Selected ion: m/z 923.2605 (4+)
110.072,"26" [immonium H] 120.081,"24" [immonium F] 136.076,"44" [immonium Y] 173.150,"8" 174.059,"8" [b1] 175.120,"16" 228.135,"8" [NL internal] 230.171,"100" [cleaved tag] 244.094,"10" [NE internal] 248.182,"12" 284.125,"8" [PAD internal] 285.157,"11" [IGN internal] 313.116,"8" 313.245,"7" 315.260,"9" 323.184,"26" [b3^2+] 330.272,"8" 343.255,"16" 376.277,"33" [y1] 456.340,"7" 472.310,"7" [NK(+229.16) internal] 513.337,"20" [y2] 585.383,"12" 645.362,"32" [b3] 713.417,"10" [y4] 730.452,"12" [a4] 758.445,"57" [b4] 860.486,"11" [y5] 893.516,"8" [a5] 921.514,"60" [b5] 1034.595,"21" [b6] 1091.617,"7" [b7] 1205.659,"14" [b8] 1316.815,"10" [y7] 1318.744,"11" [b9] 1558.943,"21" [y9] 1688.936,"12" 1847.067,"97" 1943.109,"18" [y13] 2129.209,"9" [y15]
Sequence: (+42.01)-MNK(+229.16)LYIGNLNESVTPADLEK(+229.16)VFAEHK(+229.16), 0.99
Calculated monoisotopic mass: 3689.0107 Da | Matched intensity: 75% | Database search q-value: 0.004 | Taxon: Homo sapiens | Residues the ladder does not order: N2-K3, N10-E11, S12-V13, T14-D17, L18-E19, K20-V21, A23-E24

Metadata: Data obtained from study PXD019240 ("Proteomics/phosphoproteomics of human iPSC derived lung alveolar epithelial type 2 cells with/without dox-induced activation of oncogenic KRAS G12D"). Sample species: Homo sapiens. Experimental condition: strain: iPSC line with NKX2-1 GFP and SFTPC tdTomato reporters; material: iPSC-derived alveolar epithelial type 2 cells; genotype: doxycycline-inducible KRAS G12D in AAVS1; extract: whole proteome; tmt mix: doxycycline vs vehicle. Proteins were proteolysed with trypsin. The instrument used was Q Exactive HF-X. Note that fragments of known charge are reported as if singly charged.